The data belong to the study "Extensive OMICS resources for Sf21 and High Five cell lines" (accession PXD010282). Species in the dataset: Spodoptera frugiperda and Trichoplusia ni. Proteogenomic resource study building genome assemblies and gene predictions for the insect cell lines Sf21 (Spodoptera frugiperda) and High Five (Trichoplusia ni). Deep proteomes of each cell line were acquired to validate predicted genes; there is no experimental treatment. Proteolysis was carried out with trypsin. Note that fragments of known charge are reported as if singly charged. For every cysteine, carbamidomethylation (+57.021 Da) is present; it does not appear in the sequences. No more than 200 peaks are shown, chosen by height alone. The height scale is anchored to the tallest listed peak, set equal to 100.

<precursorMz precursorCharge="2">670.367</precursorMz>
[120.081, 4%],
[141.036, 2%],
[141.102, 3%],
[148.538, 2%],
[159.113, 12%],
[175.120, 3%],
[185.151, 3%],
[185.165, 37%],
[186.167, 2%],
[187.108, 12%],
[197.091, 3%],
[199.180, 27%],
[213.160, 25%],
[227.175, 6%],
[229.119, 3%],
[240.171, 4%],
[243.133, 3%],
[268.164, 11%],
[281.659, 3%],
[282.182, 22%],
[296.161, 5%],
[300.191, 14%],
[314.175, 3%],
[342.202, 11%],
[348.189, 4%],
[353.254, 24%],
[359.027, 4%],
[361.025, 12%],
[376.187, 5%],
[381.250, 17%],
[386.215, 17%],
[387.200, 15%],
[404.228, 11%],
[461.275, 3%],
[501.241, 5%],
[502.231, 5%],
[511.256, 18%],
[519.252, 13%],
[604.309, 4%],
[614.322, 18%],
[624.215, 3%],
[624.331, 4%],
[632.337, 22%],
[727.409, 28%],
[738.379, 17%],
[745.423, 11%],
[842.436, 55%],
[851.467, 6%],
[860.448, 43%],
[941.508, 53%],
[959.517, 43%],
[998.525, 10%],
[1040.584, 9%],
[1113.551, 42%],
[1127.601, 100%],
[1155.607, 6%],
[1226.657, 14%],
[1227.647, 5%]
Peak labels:
imm. F 120.081
a2 199.180
b2 227.175
b3 342.202
y3 348.189
y4 511.256
y5 624.331
y6 738.379
y7 851.467
y8 998.525
y9 1113.551
y10 1226.657
Suggested sequence: ILDFINIYNSK - 99%
Modified residues: none
Explained intensity: 19%
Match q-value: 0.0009
Protein match: Uncharacterized protein LOC113494730 (LOC113494730, A0A7E5VL01)
Position in protein: 245-255
Protein's organism: Trichoplusia ni
Order not shown by the fragments: N9-K11